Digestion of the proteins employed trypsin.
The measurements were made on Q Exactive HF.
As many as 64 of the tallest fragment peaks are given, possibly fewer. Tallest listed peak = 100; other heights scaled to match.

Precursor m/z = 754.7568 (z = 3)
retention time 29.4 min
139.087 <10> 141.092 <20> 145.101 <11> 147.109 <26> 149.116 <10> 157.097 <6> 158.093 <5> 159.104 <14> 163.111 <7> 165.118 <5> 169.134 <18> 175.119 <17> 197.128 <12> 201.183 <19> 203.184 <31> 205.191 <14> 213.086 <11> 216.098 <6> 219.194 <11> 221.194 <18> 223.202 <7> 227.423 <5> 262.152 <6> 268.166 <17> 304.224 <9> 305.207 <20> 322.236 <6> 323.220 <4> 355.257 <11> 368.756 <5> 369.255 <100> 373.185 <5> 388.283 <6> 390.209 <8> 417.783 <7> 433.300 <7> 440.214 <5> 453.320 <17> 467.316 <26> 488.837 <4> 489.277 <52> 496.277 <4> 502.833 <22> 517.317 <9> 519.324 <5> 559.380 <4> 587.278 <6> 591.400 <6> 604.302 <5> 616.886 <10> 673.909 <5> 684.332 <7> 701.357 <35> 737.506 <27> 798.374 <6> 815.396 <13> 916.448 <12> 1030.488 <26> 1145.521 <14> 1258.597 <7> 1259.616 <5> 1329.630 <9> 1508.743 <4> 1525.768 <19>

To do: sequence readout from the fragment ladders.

Precursor m/z 754.7568 at 3+ works out to 2261.249 Da neutral mass.

y ions in order from the C-terminus, measured from water plus a proton (19.018):
y1 175.119: +156.101 = R
y2 262.152: +87.033 = S
y3 390.209: +128.057 = Q
y4 489.277: +99.068 = V
y5 604.302: +115.025 = D
y6 701.357: +97.055 = P
y7 815.396: +114.039 = N
y8 916.448: +101.052 = T
y9 1030.488: +114.040 = N
y10 1145.521: +115.033 = D
y11 1258.597: +113.076 = L/I
y12 1329.630: +71.033 = A
y14 1525.768: +196.138 = tentatively P + V, order unknown
Delta mass, final y ion to intact peptide (MH+): 736.49 = K(+304.21) with the terminal +304.21

These steps get as far as [+304.2054]-K[+304.2054]<gap 196.138>ALDNTNPDVQSR, leaving the gaps open. I and L are not distinguished.

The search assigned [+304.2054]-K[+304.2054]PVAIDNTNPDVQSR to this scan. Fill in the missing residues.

196.138: PV, 196.121 by calculation
Total: 2261.259 Da calculated, 2261.249 Da from the precursor.

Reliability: confident, 99%
Peak assignments: 158.093 -> y1-NH3 | 169.134 -> int PV-CO | 175.119 -> y1 | 197.128 -> int PV | 213.086 -> int PD | 216.098 -> int NT | 262.152 -> y2 | 268.166 -> int PVA | 369.255 -> b1^2 | 373.185 -> y3-NH3 | 390.209 -> y3 | 417.783 -> b2^2 | 440.214 -> int PDVQ | 467.316 -> b3^2 | 489.277 -> y4 | 496.277 -> int PVAID | 502.833 -> b4^2 | 559.380 -> b5^2 | 587.278 -> y5-NH3 | 604.302 -> y5 | 616.886 -> b6^2 | 673.909 -> b7^2 | 684.332 -> y6-NH3 | 701.357 -> y6 | 737.506 -> b1 | 798.374 -> y7-NH3 | 815.396 -> y7 | 916.448 -> y8 | 1030.488 -> y9 | 1145.521 -> y10 | 1258.597 -> y11 | 1329.630 -> y12 | 1508.743 -> y14-NH3 | 1525.768 -> y14